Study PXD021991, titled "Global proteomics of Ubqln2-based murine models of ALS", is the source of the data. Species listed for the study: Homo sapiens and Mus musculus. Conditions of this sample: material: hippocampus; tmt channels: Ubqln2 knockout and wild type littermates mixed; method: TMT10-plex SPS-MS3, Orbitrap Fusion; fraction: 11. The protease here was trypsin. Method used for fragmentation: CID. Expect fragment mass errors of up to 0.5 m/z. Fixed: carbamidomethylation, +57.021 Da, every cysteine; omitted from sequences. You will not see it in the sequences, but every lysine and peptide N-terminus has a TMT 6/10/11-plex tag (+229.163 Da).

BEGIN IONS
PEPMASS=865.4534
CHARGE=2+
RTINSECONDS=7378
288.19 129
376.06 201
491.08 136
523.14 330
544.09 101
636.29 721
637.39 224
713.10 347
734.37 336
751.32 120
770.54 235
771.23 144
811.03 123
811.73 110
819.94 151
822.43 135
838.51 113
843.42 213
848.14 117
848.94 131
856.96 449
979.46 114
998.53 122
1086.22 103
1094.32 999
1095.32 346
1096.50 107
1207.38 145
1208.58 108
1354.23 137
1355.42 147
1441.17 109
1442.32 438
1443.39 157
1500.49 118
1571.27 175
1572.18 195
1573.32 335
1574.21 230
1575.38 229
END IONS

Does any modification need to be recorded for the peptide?
No, there is none to report.

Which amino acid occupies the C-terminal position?
Lysine (K)

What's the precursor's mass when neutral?
Evaluating 2 × (m/z − 1.00728) gives 1728.892 Da.

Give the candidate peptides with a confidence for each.
TCNCTLDIFK
ID confidence: confident, 98%

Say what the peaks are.
y1 376.06 | y2 523.14 | y3 636.29 | y4 751.32 | b2 491.08 | b7 1094.32 | b8 1207.38 | b5-H2O 848.14 | y3 M+1 637.39 | b7 M+1 1095.32 | b8 M+1 1208.58

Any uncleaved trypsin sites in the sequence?
Zero.

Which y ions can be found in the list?
y1, y2, y3 and y4.

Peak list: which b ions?
b2, b7 and b8.